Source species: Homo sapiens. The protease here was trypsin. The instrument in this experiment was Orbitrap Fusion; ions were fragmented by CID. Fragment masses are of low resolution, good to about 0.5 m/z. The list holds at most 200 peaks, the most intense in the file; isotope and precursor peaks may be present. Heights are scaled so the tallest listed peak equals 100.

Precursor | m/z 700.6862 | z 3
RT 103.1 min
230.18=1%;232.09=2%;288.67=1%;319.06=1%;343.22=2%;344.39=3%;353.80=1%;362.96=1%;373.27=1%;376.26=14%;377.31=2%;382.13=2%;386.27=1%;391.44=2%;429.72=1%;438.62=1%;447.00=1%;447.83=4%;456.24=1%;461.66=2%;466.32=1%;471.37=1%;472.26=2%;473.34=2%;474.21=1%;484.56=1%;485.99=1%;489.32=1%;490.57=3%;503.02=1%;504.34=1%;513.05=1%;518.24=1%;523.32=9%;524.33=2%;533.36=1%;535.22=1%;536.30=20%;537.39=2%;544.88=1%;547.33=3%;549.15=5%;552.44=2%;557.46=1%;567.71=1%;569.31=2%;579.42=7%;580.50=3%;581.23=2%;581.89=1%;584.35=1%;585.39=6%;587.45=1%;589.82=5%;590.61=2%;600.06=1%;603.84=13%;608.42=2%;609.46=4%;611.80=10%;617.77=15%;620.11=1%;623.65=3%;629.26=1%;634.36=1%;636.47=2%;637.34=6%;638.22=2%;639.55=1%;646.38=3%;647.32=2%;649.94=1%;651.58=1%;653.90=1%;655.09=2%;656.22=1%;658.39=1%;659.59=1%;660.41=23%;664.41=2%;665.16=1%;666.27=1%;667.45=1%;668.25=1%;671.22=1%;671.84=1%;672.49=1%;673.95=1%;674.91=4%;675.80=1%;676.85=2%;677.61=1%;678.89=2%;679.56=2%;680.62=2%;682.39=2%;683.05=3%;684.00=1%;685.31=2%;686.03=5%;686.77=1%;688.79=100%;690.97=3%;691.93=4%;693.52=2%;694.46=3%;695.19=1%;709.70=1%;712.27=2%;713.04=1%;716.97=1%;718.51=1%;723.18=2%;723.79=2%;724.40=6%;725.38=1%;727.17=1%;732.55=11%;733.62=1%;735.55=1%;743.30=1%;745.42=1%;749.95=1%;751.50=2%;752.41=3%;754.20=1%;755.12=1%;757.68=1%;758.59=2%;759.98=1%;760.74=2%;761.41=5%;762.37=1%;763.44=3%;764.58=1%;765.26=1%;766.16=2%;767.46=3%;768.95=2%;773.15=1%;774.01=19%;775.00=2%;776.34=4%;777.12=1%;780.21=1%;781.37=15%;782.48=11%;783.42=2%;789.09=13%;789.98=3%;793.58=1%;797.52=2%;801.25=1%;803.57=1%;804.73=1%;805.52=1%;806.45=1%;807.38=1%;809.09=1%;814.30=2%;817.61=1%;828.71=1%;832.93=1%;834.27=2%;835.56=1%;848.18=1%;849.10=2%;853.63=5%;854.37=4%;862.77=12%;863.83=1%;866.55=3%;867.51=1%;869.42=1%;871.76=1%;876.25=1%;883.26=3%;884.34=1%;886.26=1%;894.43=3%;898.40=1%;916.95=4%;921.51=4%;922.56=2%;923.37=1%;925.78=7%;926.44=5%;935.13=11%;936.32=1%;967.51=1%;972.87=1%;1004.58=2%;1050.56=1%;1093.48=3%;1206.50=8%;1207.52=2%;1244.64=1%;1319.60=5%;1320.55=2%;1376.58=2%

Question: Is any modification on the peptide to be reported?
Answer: Modified: yes (carbamidomethylation on C1, carbamidomethylation on C16 and a TMT 6/10/11-plex tag on K17).

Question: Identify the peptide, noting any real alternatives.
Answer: C[Carbamidomethyl]APGYYGNPLLIGSTC[Carbamidomethyl]K[TMT6plex]
ID confidence: high

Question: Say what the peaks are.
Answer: [(688.79, "b(13)++"), (660.41, "b(12)++"), (536.30, "y(2)"), (774.01, "b(15)-H2O++"), (781.37, "y(5)"), (376.26, "y(1)"), (603.84, "b(11)++"), (862.77, "b(16)++"), (935.13, "y(15)++"), (732.55, "b(14)++"), (1206.50, "b(11)"), (724.40, "y(4)"), (637.34, "y(3)"), (549.15, "b(5)"), (1319.60, "b(12)"), (609.46, "y(9)++"), (776.34, "y(12)++"), (1093.48, "b(10)"), (894.43, "y(6)"), (763.44, "y(5)-H2O"), (883.26, "b(8)"), (547.33, "b(10)++"), (1207.52, "b(11) 13C"), (1320.55, "b(12) 13C"), (232.09, "b(2)"), (537.39, "y(2) 13C"), (638.22, "y(3) 13C"), (377.31, "y(1) 13C"), (764.58, "y(5)-H2O 13C"), (884.34, "b(8) 13C"), (725.38, "y(4) 13C")]

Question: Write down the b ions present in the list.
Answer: b2, b5, b8, b10, b11, b12, b13, b14 and b16.